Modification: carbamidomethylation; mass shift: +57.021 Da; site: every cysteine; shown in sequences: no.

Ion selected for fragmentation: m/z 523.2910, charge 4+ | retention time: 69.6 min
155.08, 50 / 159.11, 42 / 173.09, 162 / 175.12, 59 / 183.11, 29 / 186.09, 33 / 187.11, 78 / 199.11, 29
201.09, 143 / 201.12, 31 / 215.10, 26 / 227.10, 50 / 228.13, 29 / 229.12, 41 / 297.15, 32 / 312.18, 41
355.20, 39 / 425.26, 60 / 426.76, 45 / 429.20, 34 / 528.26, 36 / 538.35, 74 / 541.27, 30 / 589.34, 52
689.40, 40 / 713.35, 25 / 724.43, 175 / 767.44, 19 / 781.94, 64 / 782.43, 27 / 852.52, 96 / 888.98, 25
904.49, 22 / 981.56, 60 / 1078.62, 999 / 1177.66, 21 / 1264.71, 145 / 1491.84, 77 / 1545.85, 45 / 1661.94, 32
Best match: AELDVANLSVPEKWILHR (high, 99%)
PTMs: none; Elemental formula: C95H152N26O27; Error: +1.4 ppm; Matched intensity: 93%; Species: Sordaria macrospora; Stretches of unproven order: A1-E2
Marked peaks: 159.11 SV-CO internal | 173.09 a2+ | 175.12 y1+ | 186.09 AN internal | 187.11 SV internal | 199.11 PE-CO internal | 201.09 b2+ | 215.10 DV internal | 227.10 PE internal | 228.13 NL internal | 229.12 LD internal | 312.18 y2+ | 355.20 PEK internal | 425.26 y3+ | 426.76 y6++ | 429.20 b4+ | 528.26 b5+ | 538.35 y4+ | 541.27 PEKW internal | 589.34 y9++ | 689.40 y11++ | 713.35 b7+ | 724.43 y5+ | 767.44 PEKWIL internal | 781.94 y13++ | 852.52 y6+ | 888.98 y15++ | 981.56 y7+ | 1078.62 y8+ | 1264.71 y10+ | 1491.84 y12+ | 1545.85 y13-NH3+ | 1661.94 y14+

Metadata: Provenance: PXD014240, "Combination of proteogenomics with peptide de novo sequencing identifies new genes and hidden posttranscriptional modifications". Organism of origin: Sordaria macrospora. Digestion protease: trypsin.